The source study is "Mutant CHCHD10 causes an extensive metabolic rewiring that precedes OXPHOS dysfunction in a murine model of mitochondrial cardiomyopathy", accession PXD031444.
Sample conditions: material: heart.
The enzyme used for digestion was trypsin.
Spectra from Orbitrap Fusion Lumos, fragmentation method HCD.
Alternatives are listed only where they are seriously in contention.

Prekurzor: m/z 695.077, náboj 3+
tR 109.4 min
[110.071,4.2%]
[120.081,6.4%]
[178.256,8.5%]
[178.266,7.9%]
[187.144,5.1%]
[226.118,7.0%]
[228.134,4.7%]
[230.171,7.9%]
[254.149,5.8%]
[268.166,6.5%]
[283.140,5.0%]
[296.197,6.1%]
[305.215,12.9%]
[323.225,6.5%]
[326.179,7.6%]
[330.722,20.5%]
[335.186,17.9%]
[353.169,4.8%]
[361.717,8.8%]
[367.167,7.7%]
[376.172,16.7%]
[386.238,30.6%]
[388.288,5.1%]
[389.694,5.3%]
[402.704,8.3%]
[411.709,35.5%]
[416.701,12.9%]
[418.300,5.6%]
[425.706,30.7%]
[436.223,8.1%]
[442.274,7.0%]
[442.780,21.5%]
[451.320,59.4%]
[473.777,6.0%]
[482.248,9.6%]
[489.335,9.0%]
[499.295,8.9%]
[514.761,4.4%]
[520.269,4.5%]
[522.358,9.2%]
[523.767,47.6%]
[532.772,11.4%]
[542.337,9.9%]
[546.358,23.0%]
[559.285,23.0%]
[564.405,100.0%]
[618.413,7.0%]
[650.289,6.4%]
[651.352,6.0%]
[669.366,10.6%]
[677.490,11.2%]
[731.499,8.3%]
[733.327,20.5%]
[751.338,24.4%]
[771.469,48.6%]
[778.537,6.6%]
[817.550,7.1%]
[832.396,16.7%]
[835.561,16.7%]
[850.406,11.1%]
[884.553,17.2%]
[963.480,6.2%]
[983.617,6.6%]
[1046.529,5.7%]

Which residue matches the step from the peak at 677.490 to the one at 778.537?
Difference 101.047, in line with threonine (T) (residue mass 101.048).

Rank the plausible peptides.
[TMTpro]-HGC[Trioxidation]TVLTALGTILK[TMTpro]
Conf.: strong

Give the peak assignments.
110.071 immonium H, 305.215 cleaved tag, 367.167 b4-H2O++, 376.172 b4++, 416.701 b5-H2O++, 425.706 b5++, 442.274 b1, 451.320 y1, 482.248 b6++, 499.295 b2, 523.767 b7-H2O++, 532.772 b7++, 559.285 b8-H2O++, 564.405 y2, 650.289 b3, 677.490 y3, 733.327 b4-H2O, 751.338 b4, 778.537 y4, 817.550 y5-H2O, 832.396 b5-H2O, 835.561 y5, 850.406 b5, 1046.529 b7-H2O

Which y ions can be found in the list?
y1, y2, y3, y4 and y5.

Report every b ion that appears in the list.
b1, b2, b3, b4, b5, b6 and b7.

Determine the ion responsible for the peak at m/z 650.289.
Ion b3 is the peak at m/z 650.289: the first 3 residues (HGC), charge 1+.

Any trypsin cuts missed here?
None.